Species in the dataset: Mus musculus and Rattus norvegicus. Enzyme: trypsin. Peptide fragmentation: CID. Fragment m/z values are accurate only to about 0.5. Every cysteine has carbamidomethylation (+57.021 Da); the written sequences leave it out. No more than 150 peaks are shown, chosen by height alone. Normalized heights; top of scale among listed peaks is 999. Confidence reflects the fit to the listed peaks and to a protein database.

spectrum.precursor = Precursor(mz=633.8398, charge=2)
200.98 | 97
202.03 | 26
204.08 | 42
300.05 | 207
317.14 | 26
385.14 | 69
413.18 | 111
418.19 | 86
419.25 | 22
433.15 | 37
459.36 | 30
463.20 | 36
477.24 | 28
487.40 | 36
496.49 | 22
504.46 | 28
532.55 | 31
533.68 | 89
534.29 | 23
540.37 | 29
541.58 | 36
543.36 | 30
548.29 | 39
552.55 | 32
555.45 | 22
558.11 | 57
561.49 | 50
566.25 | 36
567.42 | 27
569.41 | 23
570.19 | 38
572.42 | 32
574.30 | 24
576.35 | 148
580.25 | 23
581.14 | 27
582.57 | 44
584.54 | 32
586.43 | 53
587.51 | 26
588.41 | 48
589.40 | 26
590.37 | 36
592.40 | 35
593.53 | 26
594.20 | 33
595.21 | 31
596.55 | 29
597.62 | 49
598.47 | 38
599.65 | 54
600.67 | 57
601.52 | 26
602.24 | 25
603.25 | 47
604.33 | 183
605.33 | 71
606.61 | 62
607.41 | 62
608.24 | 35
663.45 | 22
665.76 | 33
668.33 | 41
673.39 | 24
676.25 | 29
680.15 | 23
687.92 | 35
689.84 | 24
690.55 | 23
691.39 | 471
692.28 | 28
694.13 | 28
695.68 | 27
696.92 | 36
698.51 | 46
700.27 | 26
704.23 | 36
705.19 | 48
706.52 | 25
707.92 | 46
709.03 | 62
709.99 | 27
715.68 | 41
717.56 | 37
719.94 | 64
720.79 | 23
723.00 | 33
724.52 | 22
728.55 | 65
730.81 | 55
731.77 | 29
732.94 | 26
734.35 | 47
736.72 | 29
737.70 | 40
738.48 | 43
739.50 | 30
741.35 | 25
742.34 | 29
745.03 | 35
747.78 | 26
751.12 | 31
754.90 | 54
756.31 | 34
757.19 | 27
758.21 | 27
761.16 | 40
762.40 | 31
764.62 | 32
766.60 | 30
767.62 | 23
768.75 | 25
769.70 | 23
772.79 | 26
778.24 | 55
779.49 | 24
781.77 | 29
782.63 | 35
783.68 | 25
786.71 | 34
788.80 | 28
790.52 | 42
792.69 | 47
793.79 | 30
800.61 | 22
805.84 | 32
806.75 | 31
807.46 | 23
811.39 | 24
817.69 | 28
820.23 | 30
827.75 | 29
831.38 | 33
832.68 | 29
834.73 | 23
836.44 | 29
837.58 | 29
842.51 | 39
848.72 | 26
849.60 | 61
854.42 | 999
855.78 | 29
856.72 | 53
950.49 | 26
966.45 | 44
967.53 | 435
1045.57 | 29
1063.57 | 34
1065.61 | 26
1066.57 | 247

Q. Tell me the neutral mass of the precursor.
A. The calculation (m/z − 1.00728) × 2 returns 1265.665 Da.

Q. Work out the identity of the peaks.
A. y2 +GK = 204.08, y3 +L = 317.14, y4 +T = 418.19, y5 +W = 604.33, y6 +S = 691.39, y7 +Y = 854.42, y8 +I = 967.53, y9 +V = 1066.57, y9++ = 533.68, b2 +AE = 200.98, b3 +V = 300.05, b4 +I = 413.18, b5 +Y = 576.35, b9 = 1063.57, y6-H2O = 673.39, y7-H2O = 836.44, b7-H2O = 831.38, y4 isotope = 419.25, y5 isotope = 605.33, y6 isotope = 692.28

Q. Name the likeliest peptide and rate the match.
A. AEVIYSWTLGK
Confidence: secure, 99%

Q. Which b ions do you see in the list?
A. b2, b3, b4, b5 and b9.

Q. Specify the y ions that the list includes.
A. y2, y3, y4, y5, y6, y7, y8 and y9.

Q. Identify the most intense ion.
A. mz=854.42; ion=y7; description=the last 7 residues (YSWTLGK), charge 1+

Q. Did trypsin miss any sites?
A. No.